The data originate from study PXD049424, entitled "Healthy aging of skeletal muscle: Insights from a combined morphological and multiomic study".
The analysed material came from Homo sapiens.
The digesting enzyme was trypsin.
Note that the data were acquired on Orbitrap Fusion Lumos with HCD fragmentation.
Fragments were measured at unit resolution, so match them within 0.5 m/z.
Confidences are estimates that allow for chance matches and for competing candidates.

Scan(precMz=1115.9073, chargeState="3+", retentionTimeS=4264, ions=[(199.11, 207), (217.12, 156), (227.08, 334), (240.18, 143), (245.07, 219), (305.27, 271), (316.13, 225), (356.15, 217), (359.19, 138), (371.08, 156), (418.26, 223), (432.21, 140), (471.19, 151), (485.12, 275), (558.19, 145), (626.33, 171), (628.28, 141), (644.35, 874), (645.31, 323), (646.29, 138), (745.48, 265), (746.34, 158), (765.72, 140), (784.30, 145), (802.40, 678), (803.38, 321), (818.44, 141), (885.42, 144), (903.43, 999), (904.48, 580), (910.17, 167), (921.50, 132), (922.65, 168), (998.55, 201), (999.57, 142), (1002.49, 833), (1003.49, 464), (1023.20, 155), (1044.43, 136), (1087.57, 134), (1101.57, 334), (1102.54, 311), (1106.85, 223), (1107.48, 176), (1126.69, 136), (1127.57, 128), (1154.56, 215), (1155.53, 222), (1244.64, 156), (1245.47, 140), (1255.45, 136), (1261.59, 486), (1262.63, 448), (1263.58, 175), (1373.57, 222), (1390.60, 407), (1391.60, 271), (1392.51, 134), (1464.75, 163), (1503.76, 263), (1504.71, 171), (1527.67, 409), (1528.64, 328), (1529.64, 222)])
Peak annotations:
* 305.27 = y3 +SAK
* 418.26 = y4 +L
* 644.35 = y6 +PE
* 745.48 = y7 +T
* 802.40 = y8 +G
* 903.43 = y9 +T
* 1002.49 = y10 +V
* 1101.57 = y11 +V
* 1261.59 = y12 +C[Carbamidomethyl]
* 1390.60 = y13 +E
* 1503.76 = y14 +L
* 910.17 = y17^2 +PFA
* 227.08 = b2 +II
* 356.15 = b3 +E
* 1154.56 = b10
* 628.28 = b11^2 +T
* 1527.67 = b14 +TGN
* 1464.75 = b27^2
* 626.33 = y6-H2O
* 784.30 = y8-H2O
* 885.42 = y9-H2O
* 1244.64 = y12-NH3
* 1373.57 = y13-NH3
* 1087.57 = y21-H2O^2
* 199.11 = a2
* 645.31 = y6 isotope
* 746.34 = y7 isotope
* 803.38 = y8 isotope
* 904.48 = y9 isotope
* 1003.49 = y10 isotope
* 1245.47 = y12-NH3 isotope
* 1262.63 = y12 isotope
* 1391.60 = y13 isotope
* 1504.71 = y14 isotope
* 1528.64 = b14 isotope
Best match: IIEKPEPM[Oxidation]TVTTGNPFALEC[Carbamidomethyl]VVTGTPELSAK [99%]
PTMs: oxidation on M8 and carbamidomethylation on C20 | Elemental formula: C147H241N35O49S2 | Error: +3.5 ppm | Matched intensity: 70% | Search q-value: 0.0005 | Protein's organism: Homo sapiens | Neutral mass: 3344.700 Da | Order taken from the database: K4-V10, T12-N14, P15-A17, P26-E27, S29-K31